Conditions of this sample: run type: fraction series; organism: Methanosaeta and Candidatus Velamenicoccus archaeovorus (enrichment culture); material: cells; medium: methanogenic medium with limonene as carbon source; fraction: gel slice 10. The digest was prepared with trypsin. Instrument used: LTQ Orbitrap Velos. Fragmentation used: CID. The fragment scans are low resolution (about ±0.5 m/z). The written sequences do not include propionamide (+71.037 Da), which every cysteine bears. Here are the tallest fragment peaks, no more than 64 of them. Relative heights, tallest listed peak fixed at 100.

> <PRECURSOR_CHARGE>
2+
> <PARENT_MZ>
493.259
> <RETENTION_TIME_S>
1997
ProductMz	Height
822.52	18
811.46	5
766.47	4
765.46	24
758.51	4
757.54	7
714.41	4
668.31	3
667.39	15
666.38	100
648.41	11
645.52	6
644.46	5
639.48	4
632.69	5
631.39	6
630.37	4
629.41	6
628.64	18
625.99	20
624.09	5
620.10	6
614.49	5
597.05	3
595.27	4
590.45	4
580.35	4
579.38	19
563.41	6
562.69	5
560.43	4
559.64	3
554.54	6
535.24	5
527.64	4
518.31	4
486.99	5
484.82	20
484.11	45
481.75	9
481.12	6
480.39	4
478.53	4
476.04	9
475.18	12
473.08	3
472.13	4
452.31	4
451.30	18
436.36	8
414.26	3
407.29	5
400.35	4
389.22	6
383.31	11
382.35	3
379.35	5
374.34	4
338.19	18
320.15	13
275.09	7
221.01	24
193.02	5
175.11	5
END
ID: YGVSQLYR
Estimated confidence: 99%
PTMs: none; Backbone bonds with an ion: 7 of 7; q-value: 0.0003; Measured neutral mass: 984.503 Da; Stretches of unproven order: none
Fragment matches: y5 at 666.38, p-H2O²⁺ at 484.11, y6 at 765.46, b2 at 221.01, y4 at 579.38, y7 at 822.52, y2 at 338.19, y3 at 451.30, y5+i at 667.39, b3 at 320.15, b6 at 648.41, y6²⁺ at 383.31, b6-NH3 at 631.39, b4-H2O at 389.22, b5 at 535.24, b7 at 811.46, y1 at 175.11, b4 at 407.29, b5-NH3 at 518.31, y4+i at 580.35, y6+i at 766.47, y3+i at 452.31